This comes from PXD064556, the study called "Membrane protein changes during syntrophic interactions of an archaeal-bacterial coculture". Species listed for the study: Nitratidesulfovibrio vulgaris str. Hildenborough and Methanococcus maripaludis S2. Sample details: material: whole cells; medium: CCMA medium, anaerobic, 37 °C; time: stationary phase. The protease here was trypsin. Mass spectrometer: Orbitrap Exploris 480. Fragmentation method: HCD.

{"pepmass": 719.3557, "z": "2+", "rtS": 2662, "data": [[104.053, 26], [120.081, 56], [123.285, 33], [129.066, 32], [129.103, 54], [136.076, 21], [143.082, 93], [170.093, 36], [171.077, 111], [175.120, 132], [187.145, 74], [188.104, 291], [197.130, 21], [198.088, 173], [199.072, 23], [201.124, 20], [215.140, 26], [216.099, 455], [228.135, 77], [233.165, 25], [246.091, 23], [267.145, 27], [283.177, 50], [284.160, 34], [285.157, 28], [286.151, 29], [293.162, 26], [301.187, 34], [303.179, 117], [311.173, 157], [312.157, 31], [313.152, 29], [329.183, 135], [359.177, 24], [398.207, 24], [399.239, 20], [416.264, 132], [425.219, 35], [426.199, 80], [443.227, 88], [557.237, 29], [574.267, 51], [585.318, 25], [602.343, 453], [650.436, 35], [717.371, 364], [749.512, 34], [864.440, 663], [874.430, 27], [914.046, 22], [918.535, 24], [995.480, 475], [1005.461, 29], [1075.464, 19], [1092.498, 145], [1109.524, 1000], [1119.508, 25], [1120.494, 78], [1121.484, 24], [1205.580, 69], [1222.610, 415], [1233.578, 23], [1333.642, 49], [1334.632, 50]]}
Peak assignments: y1 +R = 175.120; y2 +Q = 303.179; y3 +L = 416.264; y4 +W = 602.343; y5 +D = 717.371; y6 +F = 864.440; y7 +M = 995.480; y8 +N = 1109.524; y9 +L = 1222.610; b2 +NT = 216.099; b3 +L = 329.183; b4 +N = 443.227; b5 +M = 574.267; y2-NH3 = 286.151; y3-NH3 = 399.239; y4-NH3 = 585.318; y8-NH3 = 1092.498; y9-NH3 = 1205.580; b2-H2O = 198.088; b2-NH3 = 199.072; b3-H2O = 311.173; b3-NH3 = 312.157; b4-H2O = 425.219; b4-NH3 = 426.199; b5-NH3 = 557.237; a2 = 188.104; a3 = 301.187; internal-TL-CO = 187.145; internal-TL-H2O = 197.130; internal-TL = 215.140; internal-LN = 228.135; internal-NM = 246.091; internal-LNM = 359.177; imm. M = 104.053; imm. F = 120.081
Assignment: NTLNMFDWLQR
How sure: 99%
Modifications: none
Mass error: +6.8 ppm
Share of listed intensity explained: 85%
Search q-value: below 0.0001
Protein's organism: Nitratidesulfovibrio vulgaris
Measured neutral mass: 1436.697 Da